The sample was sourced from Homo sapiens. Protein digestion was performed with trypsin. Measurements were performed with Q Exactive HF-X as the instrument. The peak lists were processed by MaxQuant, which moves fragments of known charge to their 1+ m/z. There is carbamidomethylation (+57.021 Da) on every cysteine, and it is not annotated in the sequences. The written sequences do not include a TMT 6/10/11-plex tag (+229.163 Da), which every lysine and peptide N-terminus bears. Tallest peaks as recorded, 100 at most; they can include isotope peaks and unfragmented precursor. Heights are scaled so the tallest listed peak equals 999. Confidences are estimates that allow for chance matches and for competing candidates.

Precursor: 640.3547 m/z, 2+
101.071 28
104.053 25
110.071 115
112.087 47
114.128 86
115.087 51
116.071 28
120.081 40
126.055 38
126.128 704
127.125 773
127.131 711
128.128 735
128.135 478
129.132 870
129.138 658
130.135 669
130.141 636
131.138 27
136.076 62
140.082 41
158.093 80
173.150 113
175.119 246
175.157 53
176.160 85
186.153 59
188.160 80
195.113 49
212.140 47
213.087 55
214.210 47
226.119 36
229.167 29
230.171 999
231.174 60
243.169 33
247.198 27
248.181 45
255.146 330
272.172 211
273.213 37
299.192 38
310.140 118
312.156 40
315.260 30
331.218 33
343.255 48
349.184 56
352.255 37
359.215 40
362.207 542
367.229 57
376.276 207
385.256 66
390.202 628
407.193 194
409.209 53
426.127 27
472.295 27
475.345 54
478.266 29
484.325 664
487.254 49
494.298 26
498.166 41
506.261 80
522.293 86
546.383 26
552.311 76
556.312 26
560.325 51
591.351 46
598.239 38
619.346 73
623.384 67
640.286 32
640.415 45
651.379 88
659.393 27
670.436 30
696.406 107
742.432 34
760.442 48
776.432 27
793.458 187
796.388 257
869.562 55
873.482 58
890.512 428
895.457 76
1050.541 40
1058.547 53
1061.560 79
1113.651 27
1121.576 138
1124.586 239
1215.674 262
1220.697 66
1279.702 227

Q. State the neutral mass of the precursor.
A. The calculation (m/z − 1.00728) × 2 returns 1278.695 Da.

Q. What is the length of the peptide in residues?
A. Its length is 9 residues.

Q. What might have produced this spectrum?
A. CPPPDVLPR
Probability: 0.99
Other contenders: none found

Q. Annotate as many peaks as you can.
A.
  230.171 tag ion
  129.132 reporter ion
  127.125 reporter ion
  128.128 reporter ion
  127.131 reporter ion
  126.128 reporter ion
  130.135 reporter ion
  484.325 y4
  129.138 reporter ion
  130.141 reporter ion
  390.202 b1
  362.207 a1
  128.135 reporter ion
  890.512 y8
  255.146 y2-NH3
  796.388 b5
  175.119 y1
  1279.702 precursor
  272.172 y2
  407.193 internal PPPD
  793.458 y7
  310.140 internal PPD
  696.406 y6
  522.293 internal PPDVL
  506.261 internal PPPDV
  158.093 y1-NH3
  895.457 b6
  619.346 internal PPPDVL
  385.256 y3
  231.174 tag ion M+1
  873.482 y8-NH3
  213.087 internal PD
  409.209 internal PPDV
  487.254 b2
  195.113 internal PP
  112.087 imm. R-NH3
  312.156 internal PDV
  131.138 reporter ion
  776.432 y7-NH3
  556.312 a3

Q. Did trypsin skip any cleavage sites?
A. Missed cleavages: none.

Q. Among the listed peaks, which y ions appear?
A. y1, y2, y3, y4, y6, y7 and y8.